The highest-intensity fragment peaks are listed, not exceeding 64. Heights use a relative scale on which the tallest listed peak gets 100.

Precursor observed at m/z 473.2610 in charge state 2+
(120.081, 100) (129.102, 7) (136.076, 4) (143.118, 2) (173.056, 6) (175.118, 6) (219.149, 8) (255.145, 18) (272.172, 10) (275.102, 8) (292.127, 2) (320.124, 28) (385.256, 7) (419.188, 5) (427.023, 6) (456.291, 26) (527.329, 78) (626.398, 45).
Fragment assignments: 175.118 (y1+); 272.172 (y2+); 385.256 (y3+); 456.291 (y4+); 527.329 (y5+); 626.398 (y6+); 173.056 (b2+); 320.124 (b3+); 419.188 (b4+); 255.145 (y2-NH3+); 292.127 (a3+); 120.081 (imm(F))
What it could be:
#1 DGFVAALPR, 99%
Molecular formula: C43H68N12O12
Calculated mass: 944.5080 Da
Precursor mass error: -0.5 ppm
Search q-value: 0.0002
Source protein: Rhoptry kinase family protein ROP39 (BN1205_072800, V4Z9F7)
Position in protein: 148-156
Organism: Toxoplasma gondii

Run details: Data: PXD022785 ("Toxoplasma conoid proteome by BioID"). Material from Toxoplasma gondii RH was analysed. Experimental condition: strain: RH Δku80 TATi; material: tachyzoites; treatment: biotin; dose: 150 µM; time: 24 h; medium: ED1 medium in human foreskin fibroblasts; extract: streptavidin pulldown. Protein cleavage by trypsin. Mass spectrometer: Q Exactive.